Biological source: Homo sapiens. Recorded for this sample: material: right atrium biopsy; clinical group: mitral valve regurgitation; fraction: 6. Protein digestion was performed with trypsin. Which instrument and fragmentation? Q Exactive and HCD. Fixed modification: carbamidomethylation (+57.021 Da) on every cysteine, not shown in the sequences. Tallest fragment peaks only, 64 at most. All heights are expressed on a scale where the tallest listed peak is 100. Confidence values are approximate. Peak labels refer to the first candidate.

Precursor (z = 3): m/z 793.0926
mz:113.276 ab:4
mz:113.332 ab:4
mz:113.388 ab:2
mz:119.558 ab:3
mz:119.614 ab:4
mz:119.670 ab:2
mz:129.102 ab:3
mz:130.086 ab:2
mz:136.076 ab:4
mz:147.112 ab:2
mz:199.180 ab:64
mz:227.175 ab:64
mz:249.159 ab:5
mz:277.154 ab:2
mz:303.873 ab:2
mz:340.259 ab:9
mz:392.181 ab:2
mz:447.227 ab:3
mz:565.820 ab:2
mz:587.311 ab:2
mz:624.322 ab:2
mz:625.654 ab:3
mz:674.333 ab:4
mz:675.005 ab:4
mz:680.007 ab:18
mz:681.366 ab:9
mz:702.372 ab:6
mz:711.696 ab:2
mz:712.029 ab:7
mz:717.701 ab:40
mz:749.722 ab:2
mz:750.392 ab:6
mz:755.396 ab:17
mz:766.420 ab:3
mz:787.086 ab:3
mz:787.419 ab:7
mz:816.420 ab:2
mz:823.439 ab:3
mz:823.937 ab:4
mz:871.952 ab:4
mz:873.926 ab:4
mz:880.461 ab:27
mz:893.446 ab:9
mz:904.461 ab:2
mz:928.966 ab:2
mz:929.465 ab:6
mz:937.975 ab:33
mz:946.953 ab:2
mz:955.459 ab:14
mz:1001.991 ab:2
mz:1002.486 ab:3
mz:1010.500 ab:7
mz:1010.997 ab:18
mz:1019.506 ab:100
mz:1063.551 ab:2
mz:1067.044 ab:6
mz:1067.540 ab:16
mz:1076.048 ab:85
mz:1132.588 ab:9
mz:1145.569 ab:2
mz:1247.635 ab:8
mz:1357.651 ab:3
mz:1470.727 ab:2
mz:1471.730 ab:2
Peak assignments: y1 = 147.112, y6 = 681.366, y8 = 893.446, y8 2+ = 447.227, y10 = 1063.551, y12 = 1247.635, y12 2+ = 624.322, y13 2+ = 702.372, y14 2+ = 766.420, y15 2+ = 823.439, y16 2+ = 880.461, y17 2+ = 937.975, y18 2+ = 1019.506, y18 3+ = 680.007, y19 2+ = 1076.048, y19 3+ = 717.701, y20 2+ = 1132.588, y20 3+ = 755.396, b2 = 227.175, b3 = 340.259, b9 2+ = 565.820, y1-H2O = 129.102, y1-NH3 = 130.086, y16-NH3 2+ = 871.952, y17-H2O 2+ = 928.966, y17-NH3 2+ = 929.465, y18-H2O 2+ = 1010.500, y18-NH3 2+ = 1010.997, y19-H2O 2+ = 1067.044, y19-NH3 2+ = 1067.540, a2 = 199.180, precursor-H2O 3+ = 787.086, precursor-NH3 3+ = 787.419, internal IY-CO = 249.159, internal IY = 277.154, internal IYD = 392.181, imm(Y) = 136.076, y15 2+ iso1 = 823.937
Suggested sequence: LLIYDNNKRPSGIPDRFSGSK - very strong
Molecular formula: C105H169N31O32
Calculated mass: 2376.2550 Da
Mass error: +0.4 ppm
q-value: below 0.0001
Neutral mass: 2376.256 Da